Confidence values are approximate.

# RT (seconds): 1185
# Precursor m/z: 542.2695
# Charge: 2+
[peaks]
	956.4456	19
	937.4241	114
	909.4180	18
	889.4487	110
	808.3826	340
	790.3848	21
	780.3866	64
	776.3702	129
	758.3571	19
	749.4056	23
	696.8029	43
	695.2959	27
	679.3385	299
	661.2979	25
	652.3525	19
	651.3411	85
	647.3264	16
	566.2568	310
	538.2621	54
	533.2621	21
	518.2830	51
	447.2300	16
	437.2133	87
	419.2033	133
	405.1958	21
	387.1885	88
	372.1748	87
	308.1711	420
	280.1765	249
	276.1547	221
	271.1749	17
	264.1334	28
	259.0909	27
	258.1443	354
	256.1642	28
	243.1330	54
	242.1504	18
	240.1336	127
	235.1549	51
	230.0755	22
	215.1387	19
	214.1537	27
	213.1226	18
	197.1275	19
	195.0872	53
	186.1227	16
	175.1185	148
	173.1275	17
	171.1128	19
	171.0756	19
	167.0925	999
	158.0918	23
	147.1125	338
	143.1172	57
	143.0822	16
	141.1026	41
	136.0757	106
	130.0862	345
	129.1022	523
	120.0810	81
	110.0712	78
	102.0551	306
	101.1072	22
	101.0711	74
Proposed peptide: H[+57.0215]LEELEEK (moderate) / [+57.0215]-HLEELEEK (very low)
Positional isomers that this scan does not fully resolve.
Protein match: Ras GTPase-activating protein-binding protein 2 (G3bp2, P97379)
Organism: Mus musculus
Interpreted peaks (first sequence): a1 = 167.0925; y1-H2O = 129.1022; b2 = 308.1711; y2-H2O = 258.1443; y1-NH3 = 130.0862; b6 = 808.3826; y1 = 147.1125; b4 = 566.2568; Imm-E = 102.0551; b5 = 679.3385; a2 = 280.1765; y2 = 276.1547; b3-H2O = 419.2033; y6 = 776.3702; b7 = 937.4241; y7 = 889.4487; y3-H2O = 387.1885; b3 = 437.2133; internal LEE = 372.1748; a5 = 651.3411; Imm-H = 110.0712; a6 = 780.3866; internal LE = 243.1330; a4 = 538.2621; y4 = 518.2830; internal EE = 259.0909; Imm-K = 101.1072; p-H2O 2+ = 533.2621; y3 = 405.1958; internal LE-CO = 215.1387; y6-H2O = 758.3571; y5 = 647.3264

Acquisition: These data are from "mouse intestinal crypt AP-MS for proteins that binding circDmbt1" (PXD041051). The origin of the sample is Mus musculus. Recorded for this sample: material: intestinal crypt protein extract; treatment: circDmbt1 RNA probe pull-down; extract: biotin RNA probe pull-down eluate. Peptides were generated by digestion with trypsin. Spectra were recorded on Q Exactive using HCD fragmentation.